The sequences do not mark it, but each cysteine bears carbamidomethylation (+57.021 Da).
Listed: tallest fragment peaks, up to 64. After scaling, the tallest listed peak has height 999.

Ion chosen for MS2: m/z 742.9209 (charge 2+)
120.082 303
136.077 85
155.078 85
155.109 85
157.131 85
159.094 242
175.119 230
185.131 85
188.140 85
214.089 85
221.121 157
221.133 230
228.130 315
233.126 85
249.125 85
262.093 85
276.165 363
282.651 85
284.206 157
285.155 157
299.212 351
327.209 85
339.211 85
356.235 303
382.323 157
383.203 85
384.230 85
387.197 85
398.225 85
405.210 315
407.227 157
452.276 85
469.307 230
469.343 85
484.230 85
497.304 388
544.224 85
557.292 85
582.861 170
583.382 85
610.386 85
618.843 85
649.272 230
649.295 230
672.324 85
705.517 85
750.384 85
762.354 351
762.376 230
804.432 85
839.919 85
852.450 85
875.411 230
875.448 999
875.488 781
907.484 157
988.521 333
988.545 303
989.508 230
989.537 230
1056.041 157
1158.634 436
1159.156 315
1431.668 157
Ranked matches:
* LGGVGLILIEDETR (99%)
Modified residues: none
Theoretical neutral mass: 1483.8246 Da
Cleavages seen: 10 of 13
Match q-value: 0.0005
Measured neutral mass: 1483.827 Da
Assignments:
y7 875.448
y10 1158.634
b6 497.304
y2 276.165
a4 299.212
y6 762.354
y8 988.521
b3 228.130
y3 405.210
y1 175.119
a6 469.307
y5 649.272
y8 isotope 989.508
y8 isotope 989.537
b4 327.209
b5 384.230
y3-H2O 387.197
b7 610.386

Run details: The sample originates from Vitis vinifera. Apoplastic fluid from vacuum-infiltrated leaves; proteins precipitated with ammonium acetate in methanol, separated by 1D gel into two fractions, in-gel trypsin digestion; nanoLC425 Eksigent coupled to a TripleTOF 6600, search against NCBI Vitis vinifera. Conditions of this sample: material: leaf apoplastic fluid; extract: apoplastic proteins, methanol/ammonium acetate precipitated, in-gel trypsin digest. Protein digestion was performed with trypsin. Instrument: TripleTOF 6600.